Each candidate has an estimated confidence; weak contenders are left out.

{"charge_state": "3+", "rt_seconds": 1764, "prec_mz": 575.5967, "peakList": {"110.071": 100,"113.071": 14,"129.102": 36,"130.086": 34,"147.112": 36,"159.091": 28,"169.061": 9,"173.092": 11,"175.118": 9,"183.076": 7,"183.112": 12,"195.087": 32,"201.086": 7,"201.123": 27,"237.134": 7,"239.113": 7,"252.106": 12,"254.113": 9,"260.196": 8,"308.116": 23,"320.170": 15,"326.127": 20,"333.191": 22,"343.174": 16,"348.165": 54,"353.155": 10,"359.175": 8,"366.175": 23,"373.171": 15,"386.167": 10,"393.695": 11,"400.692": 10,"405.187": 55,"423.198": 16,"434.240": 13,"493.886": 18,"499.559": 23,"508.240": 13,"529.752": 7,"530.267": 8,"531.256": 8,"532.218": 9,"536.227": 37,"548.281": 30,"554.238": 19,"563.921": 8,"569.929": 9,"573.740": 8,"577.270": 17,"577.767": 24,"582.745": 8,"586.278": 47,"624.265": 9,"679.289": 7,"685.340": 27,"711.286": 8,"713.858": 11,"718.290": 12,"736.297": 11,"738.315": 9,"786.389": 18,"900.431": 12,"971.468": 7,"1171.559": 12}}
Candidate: EVHGMP[Oxidation]SANTHNTWK
Conf.: confident, 98%
Other possibilities: none found
Modified residues: oxidation on P6
Molecular formula: C73H109N23O24S
Source protein: Stromal cell-derived factor 2-like protein 1 (SDF2L1, Q9HCN8)
Protein positions: 187-201
Protein's organism: Homo sapiens
Neutral mass: 1723.768 Da
Stretches of unproven order: E1-V2
Peaks accounted for: 110.071 = immonium H, 129.102 = y1-H2O, 130.086 = y1-NH3, 147.112 = y1, 159.091 = immonium W, 173.092 = int. P[Oxidation]S-CO, 183.076 = int. P[Oxidation]S-H2O, 195.087 = int. HG, 201.086 = int. P[Oxidation]S, 201.123 = a2, 237.134 = int. VH, 239.113 = int. TH, 252.106 = int. HN, 326.127 = int. HGM, 333.191 = y2, 343.174 = y5^2, 348.165 = b3-H2O, 353.155 = int. NTH, 366.175 = b3, 386.167 = int. P[Oxidation]SAN, 393.695 = y6^2, 405.187 = b4-H2O, 423.198 = b4, 434.240 = y3, 499.559 = y13^3, 529.752 = y9^2, 530.267 = y4-H2O, 531.256 = y4-NH3, 536.227 = b5-H2O, 548.281 = y4, 554.238 = b5, 577.270 = y10-H2O^2, 577.767 = y10-NH3^2, 586.278 = y10^2, 685.340 = y5, 786.389 = y6, 900.431 = y7, 971.468 = y8

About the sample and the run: Material from Homo sapiens was analysed. Fragmentation technique: HCD.